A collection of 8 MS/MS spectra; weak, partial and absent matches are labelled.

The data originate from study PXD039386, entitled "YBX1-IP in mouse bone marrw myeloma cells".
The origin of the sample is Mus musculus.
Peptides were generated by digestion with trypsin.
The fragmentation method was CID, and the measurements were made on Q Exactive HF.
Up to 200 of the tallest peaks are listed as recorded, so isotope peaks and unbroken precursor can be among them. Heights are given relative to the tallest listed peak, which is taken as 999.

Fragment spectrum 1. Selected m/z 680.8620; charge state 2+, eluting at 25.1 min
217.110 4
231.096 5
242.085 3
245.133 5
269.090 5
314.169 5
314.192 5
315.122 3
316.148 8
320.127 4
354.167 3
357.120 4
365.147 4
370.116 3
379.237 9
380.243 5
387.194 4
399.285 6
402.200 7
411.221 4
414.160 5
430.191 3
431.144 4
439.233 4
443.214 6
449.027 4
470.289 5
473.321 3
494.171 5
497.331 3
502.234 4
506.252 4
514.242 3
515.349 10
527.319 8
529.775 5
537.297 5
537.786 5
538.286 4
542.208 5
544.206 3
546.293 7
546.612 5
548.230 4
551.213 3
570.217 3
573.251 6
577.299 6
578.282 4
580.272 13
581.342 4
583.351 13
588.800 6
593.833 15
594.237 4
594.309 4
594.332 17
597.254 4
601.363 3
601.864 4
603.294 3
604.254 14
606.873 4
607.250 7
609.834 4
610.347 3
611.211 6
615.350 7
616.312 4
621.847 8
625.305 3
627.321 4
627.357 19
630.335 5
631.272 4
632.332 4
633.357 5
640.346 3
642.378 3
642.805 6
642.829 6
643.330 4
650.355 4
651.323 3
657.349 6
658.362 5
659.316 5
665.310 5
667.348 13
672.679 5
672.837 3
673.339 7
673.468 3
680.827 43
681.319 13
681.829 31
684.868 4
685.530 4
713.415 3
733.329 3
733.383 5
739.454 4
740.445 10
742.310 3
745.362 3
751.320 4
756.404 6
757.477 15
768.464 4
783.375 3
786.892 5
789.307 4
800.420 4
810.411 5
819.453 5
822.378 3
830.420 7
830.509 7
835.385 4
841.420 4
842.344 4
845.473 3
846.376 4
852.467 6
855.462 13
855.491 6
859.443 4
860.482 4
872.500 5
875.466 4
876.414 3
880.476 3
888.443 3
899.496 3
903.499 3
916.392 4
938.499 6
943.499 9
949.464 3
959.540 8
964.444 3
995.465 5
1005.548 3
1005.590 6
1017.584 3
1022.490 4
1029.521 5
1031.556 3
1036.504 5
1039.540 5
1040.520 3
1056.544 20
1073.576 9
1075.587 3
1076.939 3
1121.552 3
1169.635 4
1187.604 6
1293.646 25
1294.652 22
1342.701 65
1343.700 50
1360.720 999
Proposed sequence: SSINSDIEALRR
P(correct): 90%
Peaks accounted for: 1360.720 [precursor], 1056.544 [y9-NH3], 627.357 [y5-NH3], 594.332 [y10++ M+1], 593.833 [y10++], 757.477 [y6], 604.254 [b6], 855.462 [y7-NH3], 740.445 [y6-NH3], 515.349 [y4], 379.237 [y6++], 1073.576 [y9], 959.540 [y8], 402.200 [b4], 314.192 [y2-NH3], 537.297 [y9++], 872.500 [y7], 1169.635 [y10-NH3], 846.376 [b8], 739.454 [y6-H2O], 497.331 [y4-H2O]

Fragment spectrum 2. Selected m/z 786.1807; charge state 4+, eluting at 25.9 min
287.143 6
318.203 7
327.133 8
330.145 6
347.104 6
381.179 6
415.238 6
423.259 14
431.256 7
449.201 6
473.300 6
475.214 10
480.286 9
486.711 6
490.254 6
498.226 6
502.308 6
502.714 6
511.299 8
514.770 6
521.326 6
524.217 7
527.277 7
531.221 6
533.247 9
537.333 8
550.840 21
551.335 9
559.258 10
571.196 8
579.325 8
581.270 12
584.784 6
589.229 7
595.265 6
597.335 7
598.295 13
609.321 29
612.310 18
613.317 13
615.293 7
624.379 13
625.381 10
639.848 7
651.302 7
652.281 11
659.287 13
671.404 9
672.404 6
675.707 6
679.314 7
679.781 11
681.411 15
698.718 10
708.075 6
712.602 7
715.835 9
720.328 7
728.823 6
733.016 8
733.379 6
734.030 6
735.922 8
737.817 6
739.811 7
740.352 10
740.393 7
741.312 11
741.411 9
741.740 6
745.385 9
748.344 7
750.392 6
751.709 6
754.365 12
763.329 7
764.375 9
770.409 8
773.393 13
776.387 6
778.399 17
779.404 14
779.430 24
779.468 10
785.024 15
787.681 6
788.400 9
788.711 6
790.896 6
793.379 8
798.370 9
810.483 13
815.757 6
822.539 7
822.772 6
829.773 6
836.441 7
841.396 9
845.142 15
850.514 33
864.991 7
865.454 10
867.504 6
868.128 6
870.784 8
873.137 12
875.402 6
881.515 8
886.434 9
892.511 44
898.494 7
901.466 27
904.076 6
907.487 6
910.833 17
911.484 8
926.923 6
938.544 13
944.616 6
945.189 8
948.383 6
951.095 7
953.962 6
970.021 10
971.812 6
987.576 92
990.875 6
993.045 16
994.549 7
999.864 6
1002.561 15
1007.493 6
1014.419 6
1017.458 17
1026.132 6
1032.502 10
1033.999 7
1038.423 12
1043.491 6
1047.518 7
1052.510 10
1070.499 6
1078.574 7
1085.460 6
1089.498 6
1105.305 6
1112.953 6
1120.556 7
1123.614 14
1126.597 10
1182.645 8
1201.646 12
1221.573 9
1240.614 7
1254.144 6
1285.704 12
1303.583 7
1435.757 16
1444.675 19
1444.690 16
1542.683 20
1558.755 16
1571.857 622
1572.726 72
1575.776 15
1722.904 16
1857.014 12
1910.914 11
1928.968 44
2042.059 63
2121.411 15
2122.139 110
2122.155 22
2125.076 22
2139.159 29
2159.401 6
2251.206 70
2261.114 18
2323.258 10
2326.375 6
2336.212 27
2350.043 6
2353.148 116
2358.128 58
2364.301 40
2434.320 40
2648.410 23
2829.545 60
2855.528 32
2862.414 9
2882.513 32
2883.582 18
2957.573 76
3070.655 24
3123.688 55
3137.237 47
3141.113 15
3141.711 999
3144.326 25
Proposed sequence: ALEVIRPAHILQEKEEQHQLAVN(+0.98)AYLK
P(correct): 95%
Peaks accounted for: 3141.711 [precursor], 2122.139 [b18], 987.576 [b9], 2957.573 [y25], 2042.059 [y17], 1928.968 [y16], 892.511 [y8], 2434.320 [b21], 850.514 [b8], 2882.513 [b25], 609.321 [y5], 3070.655 [y26], 779.430 [y7], 2648.410 [b23], 550.840 [b10++], 993.045 [b17++], 845.142 [b22+++], 423.259 [y3], 1857.014 [b16], 1285.704 [y11], 779.468 [b7], 671.404 [b12++], 735.922 [b13++], 579.325 [y10++], 836.441 [y14++], 449.201 [internal-VN(+0.98)AY]

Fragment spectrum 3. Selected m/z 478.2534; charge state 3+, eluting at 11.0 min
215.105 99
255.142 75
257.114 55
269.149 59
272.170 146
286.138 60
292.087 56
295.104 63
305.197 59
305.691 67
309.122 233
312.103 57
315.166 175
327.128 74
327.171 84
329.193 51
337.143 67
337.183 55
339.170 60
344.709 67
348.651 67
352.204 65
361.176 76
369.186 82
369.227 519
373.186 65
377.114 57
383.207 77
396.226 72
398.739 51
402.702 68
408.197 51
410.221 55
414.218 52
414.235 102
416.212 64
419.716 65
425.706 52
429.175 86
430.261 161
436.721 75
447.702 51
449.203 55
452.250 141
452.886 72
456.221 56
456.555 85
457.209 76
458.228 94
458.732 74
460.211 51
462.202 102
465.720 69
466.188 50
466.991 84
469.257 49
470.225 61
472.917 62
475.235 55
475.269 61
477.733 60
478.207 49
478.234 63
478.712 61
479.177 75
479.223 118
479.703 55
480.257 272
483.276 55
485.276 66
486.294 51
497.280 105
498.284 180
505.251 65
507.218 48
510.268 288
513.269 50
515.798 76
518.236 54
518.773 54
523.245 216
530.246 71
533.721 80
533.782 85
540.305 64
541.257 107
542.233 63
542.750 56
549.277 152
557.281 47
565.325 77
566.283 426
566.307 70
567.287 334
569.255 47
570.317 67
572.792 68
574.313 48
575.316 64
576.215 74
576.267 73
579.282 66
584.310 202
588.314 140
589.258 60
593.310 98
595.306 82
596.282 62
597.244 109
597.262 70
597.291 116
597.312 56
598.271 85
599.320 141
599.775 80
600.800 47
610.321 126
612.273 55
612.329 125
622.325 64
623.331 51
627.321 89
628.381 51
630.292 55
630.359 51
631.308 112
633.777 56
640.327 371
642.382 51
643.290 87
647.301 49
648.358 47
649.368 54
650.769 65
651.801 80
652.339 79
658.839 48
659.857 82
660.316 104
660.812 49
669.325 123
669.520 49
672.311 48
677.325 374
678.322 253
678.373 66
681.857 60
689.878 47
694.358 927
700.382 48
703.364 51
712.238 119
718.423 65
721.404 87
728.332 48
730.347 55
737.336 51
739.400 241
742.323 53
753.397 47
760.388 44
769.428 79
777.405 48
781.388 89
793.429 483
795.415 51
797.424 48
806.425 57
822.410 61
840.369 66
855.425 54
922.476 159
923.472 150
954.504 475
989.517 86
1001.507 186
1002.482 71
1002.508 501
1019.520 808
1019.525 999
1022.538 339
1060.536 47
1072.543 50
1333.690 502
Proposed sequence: VDAKPEVQS(-18.01)QPPR
P(correct): 90%
Peaks accounted for: 1019.525 [y9], 694.358 [y6], 369.227 [y3], 1333.690 [y12], 1002.508 [y9-NH3], 793.429 [y7], 677.325 [y6-NH3], 640.327 [b6], 510.268 [y9++], 480.257 [y4-NH3], 678.322 [y6-NH3 M+1], 739.400 [b7], 1001.507 [y9-H2O], 315.166 [internal-DAK], 922.476 [y8], 549.277 [y5-NH3], 923.472 [y8 M+1], 272.170 [y2], 497.280 [y4], 414.235 [b4], 215.105 [b2], 255.142 [y2-NH3], 396.226 [b4-H2O], 566.307 [y5], 572.792 [b11-NH3++], 352.204 [y3-NH3], 622.325 [b6-H2O], 286.138 [b3], 339.170 [y6-NH3++], 623.331 [b6-H2O M+1], 658.839 [y12-NH3++], 574.313 [y10++]

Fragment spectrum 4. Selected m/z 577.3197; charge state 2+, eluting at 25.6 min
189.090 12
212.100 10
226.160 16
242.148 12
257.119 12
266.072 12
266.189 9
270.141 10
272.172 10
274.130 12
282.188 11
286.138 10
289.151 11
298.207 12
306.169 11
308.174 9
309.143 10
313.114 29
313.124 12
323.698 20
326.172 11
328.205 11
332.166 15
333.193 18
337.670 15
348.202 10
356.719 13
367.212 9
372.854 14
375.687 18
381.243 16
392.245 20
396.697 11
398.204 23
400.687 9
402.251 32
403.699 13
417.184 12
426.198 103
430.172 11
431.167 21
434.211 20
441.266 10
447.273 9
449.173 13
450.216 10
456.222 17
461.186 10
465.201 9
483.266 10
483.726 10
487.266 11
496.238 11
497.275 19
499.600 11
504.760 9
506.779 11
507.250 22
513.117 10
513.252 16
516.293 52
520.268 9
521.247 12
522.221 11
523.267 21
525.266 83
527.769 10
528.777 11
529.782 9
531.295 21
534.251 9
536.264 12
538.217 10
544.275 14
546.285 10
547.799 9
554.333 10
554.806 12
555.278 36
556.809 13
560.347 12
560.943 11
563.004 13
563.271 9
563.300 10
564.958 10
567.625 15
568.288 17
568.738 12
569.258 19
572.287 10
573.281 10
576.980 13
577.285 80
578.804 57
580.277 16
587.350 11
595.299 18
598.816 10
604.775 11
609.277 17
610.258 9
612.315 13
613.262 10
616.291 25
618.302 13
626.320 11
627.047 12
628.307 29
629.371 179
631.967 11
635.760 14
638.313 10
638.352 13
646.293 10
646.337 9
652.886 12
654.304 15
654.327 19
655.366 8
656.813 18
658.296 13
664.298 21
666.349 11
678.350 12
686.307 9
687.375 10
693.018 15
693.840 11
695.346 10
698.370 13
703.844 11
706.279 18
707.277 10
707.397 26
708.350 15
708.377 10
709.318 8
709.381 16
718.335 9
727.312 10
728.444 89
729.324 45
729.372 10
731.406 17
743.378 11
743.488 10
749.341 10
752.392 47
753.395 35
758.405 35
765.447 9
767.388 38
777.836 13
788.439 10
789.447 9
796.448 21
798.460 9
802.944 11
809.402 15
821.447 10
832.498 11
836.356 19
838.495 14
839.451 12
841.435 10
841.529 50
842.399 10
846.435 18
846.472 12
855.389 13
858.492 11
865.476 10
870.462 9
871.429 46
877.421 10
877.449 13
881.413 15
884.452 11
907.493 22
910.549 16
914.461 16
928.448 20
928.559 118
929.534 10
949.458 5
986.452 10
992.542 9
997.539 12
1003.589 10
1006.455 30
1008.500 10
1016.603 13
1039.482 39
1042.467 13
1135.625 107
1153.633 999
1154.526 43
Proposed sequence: QD(-18.01)SLVINLNR
P(correct): 85%
Peaks accounted for: 1153.633 [precursor], 629.371 [y5], 928.559 [y8], 426.198 [b4], 728.444 [y6], 525.266 [b5], 516.293 [y4], 841.529 [y7], 752.392 [b7], 753.395 [b7 M+1], 402.251 [y3], 313.114 [b3], 398.204 [a4], 507.250 [b5-H2O], 497.275 [a5], 910.549 [y8-H2O], 638.352 [b6], 865.476 [b8]

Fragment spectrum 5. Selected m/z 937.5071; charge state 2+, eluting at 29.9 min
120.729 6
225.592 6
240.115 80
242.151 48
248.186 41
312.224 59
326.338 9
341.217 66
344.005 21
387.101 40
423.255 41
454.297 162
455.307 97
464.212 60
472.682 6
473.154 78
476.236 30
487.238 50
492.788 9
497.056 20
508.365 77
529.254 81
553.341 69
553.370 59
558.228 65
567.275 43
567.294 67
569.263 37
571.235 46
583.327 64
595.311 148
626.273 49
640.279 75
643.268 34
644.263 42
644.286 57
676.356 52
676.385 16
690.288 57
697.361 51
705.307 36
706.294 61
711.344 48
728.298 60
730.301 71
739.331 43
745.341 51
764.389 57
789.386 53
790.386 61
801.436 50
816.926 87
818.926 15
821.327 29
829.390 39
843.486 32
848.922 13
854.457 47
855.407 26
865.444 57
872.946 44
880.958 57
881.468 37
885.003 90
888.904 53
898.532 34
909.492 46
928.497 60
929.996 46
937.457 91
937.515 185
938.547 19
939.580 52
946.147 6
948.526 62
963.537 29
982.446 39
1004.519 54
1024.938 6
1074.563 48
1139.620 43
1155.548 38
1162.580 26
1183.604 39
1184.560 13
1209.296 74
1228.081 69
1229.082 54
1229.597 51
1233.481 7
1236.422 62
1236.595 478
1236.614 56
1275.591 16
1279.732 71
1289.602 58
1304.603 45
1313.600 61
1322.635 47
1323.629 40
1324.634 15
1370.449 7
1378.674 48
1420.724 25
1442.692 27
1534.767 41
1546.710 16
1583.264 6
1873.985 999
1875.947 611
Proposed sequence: LQVIVC(+57.02)SATLH(+57.02)SFDVK
P(correct): 40%
Peaks accounted for: 1873.985 [precursor], 454.297 [b4], 595.311 [y5], 816.926 [y14++], 341.217 [b3], 928.497 [precursor-H2O++], 553.370 [b5], 880.958 [y15++], 789.386 [y6], 242.151 [b2], 1074.563 [y9], 854.457 [b8-NH3], 1304.603 [y11-NH3]

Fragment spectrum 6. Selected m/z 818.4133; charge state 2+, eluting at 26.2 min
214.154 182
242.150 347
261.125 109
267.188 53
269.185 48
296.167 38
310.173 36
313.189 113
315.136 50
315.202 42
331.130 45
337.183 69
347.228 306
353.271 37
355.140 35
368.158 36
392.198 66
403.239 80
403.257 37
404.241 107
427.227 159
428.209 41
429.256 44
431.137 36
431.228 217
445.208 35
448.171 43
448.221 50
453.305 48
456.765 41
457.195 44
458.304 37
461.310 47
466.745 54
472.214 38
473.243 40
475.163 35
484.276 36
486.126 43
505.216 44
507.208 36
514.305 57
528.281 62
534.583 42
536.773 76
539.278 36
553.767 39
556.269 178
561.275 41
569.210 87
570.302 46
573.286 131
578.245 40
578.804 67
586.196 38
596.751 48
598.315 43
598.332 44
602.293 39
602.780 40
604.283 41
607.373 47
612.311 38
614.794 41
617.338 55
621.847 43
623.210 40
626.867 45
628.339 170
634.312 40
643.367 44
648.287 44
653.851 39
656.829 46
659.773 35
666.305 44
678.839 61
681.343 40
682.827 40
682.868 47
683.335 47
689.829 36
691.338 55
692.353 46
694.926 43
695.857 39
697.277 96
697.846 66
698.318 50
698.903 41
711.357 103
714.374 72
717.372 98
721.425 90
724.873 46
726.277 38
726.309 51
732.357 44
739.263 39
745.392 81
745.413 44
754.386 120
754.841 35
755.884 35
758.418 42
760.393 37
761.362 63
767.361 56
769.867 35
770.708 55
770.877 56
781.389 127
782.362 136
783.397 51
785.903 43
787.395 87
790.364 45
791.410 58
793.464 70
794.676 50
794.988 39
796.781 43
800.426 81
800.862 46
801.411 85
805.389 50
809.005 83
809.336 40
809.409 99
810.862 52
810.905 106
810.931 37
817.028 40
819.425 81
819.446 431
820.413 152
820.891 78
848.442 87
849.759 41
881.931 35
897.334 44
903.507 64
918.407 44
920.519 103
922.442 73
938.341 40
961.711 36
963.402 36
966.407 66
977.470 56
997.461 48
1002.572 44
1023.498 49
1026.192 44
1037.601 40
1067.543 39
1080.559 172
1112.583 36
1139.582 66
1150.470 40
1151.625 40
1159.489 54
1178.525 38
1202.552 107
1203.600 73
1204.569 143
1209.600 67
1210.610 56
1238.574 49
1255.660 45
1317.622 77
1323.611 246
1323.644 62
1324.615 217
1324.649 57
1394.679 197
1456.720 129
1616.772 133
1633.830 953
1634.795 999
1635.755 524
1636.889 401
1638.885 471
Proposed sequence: (+57.02)-AIANEC(+57.02)QANFISIK
P(correct): 85%
Peaks accounted for: 242.150 [b2], 347.228 [y3], 1394.679 [y12], 214.154 [a2], 556.269 [b5], 1080.559 [y9], 427.227 [b4], 754.386 [y13++], 313.189 [b3], 920.519 [y8], 809.409 [precursor-H2O++], 721.425 [y6], 745.392 [y13-H2O++], 1209.600 [y10], 697.846 [y12++], 903.507 [y8-NH3], 1323.644 [y11], 528.281 [a5], 1324.649 [y11 M+1], 1210.610 [y10 M+1], 1159.489 [b10-NH3], 607.373 [y5], 475.163 [internal-ANEC(+57.02)]

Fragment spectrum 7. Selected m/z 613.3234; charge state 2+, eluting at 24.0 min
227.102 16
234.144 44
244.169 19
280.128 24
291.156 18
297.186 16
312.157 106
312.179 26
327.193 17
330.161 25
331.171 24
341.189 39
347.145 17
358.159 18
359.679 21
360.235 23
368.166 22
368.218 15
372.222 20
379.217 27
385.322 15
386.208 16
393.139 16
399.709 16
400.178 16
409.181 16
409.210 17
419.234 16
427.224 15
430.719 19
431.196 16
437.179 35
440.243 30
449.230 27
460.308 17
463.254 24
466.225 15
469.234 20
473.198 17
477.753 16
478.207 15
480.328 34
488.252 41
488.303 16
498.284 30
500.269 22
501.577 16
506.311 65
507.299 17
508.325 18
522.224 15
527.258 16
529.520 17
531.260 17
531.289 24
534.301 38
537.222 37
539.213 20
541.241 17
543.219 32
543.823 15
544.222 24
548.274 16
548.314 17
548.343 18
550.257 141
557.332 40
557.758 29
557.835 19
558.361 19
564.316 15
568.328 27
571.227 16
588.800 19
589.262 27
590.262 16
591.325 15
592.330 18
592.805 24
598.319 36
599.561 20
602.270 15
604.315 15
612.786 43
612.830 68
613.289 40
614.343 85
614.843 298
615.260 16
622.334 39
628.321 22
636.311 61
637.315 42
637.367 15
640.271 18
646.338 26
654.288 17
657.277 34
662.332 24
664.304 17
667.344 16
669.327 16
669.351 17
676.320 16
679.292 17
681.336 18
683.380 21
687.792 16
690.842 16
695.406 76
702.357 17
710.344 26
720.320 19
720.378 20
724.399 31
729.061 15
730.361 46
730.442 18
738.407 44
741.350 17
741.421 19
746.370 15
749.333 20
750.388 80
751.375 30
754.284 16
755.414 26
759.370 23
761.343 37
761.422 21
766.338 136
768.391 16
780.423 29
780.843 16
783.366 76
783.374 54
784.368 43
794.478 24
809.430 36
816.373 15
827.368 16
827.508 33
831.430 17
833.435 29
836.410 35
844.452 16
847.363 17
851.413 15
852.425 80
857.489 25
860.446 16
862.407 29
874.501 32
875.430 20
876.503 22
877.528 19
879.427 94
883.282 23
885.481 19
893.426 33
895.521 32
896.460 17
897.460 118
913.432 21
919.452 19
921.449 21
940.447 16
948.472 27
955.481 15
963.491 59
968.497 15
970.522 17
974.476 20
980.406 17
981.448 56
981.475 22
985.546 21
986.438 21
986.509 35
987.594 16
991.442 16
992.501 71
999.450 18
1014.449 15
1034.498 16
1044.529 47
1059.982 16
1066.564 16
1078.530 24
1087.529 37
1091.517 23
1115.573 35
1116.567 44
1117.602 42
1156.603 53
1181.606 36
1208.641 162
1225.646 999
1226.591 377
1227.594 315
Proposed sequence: HT(-18.01)ESLESLLSK
P(correct): 25%
Other candidates: HTE(-18.01)SLESLLSK, 10%
Peaks accounted for for the leading candidate: 1225.646 [precursor], 550.257 [b5], 766.338 [b7], 879.427 [b8], 992.501 [b9], 234.144 [y2], 437.179 [b4], 876.503 [y8], 974.476 [b9-H2O], 460.308 [y4], 531.260 [b10-H2O++], 679.292 [b6], 409.181 [a4], 604.315 [precursor-H2O++]

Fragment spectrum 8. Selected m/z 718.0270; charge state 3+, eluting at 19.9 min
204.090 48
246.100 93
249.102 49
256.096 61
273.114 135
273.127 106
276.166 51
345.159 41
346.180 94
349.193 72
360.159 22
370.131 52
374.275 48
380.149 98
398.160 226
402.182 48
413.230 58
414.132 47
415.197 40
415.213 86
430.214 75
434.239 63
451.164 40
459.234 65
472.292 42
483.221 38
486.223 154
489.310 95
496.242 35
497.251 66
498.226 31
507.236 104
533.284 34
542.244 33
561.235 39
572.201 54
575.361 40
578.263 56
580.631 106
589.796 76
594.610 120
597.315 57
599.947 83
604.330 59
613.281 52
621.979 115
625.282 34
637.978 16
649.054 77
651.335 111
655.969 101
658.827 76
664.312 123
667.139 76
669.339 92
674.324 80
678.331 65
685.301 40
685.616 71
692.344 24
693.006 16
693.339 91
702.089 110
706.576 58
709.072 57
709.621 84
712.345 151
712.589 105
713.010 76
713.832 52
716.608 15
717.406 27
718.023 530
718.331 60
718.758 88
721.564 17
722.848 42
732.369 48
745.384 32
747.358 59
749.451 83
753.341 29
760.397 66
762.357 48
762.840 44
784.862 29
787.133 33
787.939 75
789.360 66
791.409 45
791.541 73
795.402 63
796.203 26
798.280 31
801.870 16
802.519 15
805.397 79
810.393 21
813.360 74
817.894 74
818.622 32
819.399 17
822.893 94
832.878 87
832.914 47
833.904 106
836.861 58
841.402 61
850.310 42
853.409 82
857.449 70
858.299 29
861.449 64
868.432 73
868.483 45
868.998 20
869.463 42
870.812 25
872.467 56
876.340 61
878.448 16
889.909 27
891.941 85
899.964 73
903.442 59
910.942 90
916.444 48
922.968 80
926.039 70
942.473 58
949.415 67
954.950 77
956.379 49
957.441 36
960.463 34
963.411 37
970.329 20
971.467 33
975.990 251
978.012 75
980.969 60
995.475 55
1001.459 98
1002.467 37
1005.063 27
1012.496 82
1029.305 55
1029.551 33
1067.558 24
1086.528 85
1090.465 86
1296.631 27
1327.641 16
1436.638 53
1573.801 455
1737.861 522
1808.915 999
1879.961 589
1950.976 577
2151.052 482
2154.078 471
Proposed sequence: SNAAAYLQHLC(+57.02)YRN(+0.98)DKVK
P(correct): 30%
Peaks accounted for: 1808.915 [y14], 1879.961 [y15], 1950.976 [y16], 718.023 [precursor+++], 1737.861 [y13], 975.990 [y16++], 398.160 [b5-NH3], 712.345 [precursor-NH3+++], 273.114 [b3], 489.310 [y4], 674.324 [b7-NH3], 589.796 [y9-H2O++], 658.827 [y10-NH3++], 256.096 [b3-NH3], 604.330 [y5], 578.263 [b6], 374.275 [y3], 722.848 [y11-NH3++], 415.197 [b5], 561.235 [b6-NH3], 889.909 [b15++], 819.399 [b8]